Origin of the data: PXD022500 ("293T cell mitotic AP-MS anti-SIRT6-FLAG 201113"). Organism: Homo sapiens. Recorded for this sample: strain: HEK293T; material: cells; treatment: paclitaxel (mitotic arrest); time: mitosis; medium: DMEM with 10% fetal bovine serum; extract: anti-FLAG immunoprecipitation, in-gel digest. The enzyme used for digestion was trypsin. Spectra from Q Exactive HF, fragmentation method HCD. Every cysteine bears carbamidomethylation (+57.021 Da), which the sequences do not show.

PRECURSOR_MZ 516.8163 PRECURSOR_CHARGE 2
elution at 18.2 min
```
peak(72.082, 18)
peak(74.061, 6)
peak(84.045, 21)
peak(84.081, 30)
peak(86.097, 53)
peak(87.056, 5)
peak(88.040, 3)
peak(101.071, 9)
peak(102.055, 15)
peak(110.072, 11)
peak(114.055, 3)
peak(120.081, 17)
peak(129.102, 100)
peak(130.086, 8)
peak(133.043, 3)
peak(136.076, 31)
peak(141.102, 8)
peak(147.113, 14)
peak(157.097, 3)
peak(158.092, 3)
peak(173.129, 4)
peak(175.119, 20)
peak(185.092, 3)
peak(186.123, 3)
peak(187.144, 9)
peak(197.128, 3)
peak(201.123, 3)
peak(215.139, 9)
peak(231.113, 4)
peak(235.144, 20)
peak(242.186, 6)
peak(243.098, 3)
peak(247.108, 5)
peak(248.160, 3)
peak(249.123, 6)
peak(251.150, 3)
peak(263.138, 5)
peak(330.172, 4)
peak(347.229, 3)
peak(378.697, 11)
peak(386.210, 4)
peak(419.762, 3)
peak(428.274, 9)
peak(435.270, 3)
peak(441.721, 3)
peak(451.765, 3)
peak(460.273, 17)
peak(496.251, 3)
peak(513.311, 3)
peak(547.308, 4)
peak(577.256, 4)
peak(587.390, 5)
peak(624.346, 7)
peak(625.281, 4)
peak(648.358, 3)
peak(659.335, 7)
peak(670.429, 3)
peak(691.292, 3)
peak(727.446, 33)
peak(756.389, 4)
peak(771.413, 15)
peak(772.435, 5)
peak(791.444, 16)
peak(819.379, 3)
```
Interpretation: LKGM[Oxidation]SLLVR
Est. probability: 98%
Other contenders: none
PTMs: oxidation on M4
Calculated monoisotopic mass: 1031.6161 Da
Backbone bonds with an ion: 4 of 8
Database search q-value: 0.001
Peak assignments:
ion	m/z
Imm-V	72.082
Imm-K-NH3	84.081
Imm-L/I	86.097
y1-NH3	158.092
y1	175.119
b2	242.186
y8-CH4SO++	428.274
y8-NH3++	451.765
y8++	460.273
y5	587.390
y6-CH4SO	670.429
y7-CH4SO	727.446
y7	791.444